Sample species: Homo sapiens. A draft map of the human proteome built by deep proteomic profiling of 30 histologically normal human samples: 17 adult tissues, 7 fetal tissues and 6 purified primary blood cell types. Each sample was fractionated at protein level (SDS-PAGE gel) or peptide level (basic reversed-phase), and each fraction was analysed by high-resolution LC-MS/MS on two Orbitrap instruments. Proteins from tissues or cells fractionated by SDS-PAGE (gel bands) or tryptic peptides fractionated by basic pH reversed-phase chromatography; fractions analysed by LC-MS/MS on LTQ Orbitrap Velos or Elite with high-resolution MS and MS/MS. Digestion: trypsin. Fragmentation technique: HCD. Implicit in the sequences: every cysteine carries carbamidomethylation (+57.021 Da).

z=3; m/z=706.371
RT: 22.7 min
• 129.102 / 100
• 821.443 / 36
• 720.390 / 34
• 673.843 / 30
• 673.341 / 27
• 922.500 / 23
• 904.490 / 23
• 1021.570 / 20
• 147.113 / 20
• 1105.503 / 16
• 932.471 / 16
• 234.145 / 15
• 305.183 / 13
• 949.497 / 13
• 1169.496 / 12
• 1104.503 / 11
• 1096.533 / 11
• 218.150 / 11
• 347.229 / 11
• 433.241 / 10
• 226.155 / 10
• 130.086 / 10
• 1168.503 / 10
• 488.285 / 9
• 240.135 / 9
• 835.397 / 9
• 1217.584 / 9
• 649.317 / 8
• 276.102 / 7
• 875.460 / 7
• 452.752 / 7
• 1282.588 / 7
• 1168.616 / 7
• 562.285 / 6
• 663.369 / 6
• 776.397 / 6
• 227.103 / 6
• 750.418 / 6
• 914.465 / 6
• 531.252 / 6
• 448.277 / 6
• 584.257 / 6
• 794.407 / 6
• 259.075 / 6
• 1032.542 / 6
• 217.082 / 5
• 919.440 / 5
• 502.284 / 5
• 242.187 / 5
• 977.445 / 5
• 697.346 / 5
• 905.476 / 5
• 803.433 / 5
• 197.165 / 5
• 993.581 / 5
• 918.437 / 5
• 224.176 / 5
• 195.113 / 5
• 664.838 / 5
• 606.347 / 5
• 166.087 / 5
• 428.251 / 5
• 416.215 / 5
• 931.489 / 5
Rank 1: KPPPATGTATVM[Oxidation]QTGGSATLSK [secure, 99%]
Modified residues: oxidation on M12
Chemical formula: C89H153N25O32S
Intensity explained: 52%
Protein's organism: Homo sapiens
Neutral mass: 2116.091 Da
Residues whose order the peaks leave open: K1-P2, P3-T8, A9-T10, Q13-T14, S17-A18
Interpreted peaks:
• 129.102 / 100 = y1-H2O
• 821.443 / 36 = none
• 720.390 / 34 = y8
• 673.843 / 30 = none
• 673.341 / 27 = none
• 922.500 / 23 = b10
• 904.490 / 23 = b10-H2O
• 1021.570 / 20 = b11
• 147.113 / 20 = y1
• 1105.503 / 16 = none
• 932.471 / 16 = y10-NH3
• 234.145 / 15 = y2
• 305.183 / 13 = none
• 949.497 / 13 = y10
• 1169.496 / 12 = none
• 1104.503 / 11 = none
• 1096.533 / 11 = y11
• 218.150 / 11 = none
• 347.229 / 11 = y3
• 433.241 / 10 = none
• 226.155 / 10 = b2
• 130.086 / 10 = y1-NH3
• 1168.503 / 10 = none
• 488.285 / 9 = none
• 240.135 / 9 = none
• 835.397 / 9 = none
• 1217.584 / 9 = none
• 649.317 / 8 = none
• 276.102 / 7 = internal M[Oxidation]Q
• 875.460 / 7 = none
• 452.752 / 7 = b10-H2O++
• 1282.588 / 7 = none
• 1168.616 / 7 = b12
• 562.285 / 6 = none
• 663.369 / 6 = y7
• 776.397 / 6 = none
• 227.103 / 6 = none
• 750.418 / 6 = b8
• 914.465 / 6 = none
• 531.252 / 6 = none
• 448.277 / 6 = y4
• 584.257 / 6 = none
• 794.407 / 6 = none
• 259.075 / 6 = none
• 1032.542 / 6 = none
• 217.082 / 5 = none
• 919.440 / 5 = none
• 502.284 / 5 = y5-NH3
• 242.187 / 5 = none
• 977.445 / 5 = none
• 697.346 / 5 = none
• 905.476 / 5 = b10-NH3
• 803.433 / 5 = none
• 197.165 / 5 = none
• 993.581 / 5 = a11
• 918.437 / 5 = none
• 224.176 / 5 = none
• 195.113 / 5 = internal PP
• 664.838 / 5 = none
• 606.347 / 5 = y6
• 166.087 / 5 = none
• 428.251 / 5 = none
• 416.215 / 5 = none
• 931.489 / 5 = y10-H2O